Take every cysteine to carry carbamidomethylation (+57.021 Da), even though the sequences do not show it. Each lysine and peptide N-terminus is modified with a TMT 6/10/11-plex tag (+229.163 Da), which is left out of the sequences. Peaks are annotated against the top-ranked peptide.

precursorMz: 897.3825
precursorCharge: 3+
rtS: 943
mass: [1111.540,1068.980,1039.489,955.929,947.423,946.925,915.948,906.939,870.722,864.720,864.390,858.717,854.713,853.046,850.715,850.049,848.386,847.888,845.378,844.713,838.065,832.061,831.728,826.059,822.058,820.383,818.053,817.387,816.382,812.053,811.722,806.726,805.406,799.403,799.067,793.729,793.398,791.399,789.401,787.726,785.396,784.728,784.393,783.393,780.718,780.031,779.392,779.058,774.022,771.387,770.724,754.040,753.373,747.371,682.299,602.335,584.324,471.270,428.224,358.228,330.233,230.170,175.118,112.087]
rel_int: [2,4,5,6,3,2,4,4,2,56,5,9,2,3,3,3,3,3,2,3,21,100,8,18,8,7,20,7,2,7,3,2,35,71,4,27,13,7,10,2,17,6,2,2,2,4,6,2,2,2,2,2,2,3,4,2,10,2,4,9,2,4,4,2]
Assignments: no ion series assigned
Sequences that fit: no confident match
Measured neutral mass: 2689.126 Da

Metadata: Species: Danio rerio. Protease used: trypsin. Instrument: Q Exactive Plus, HCD.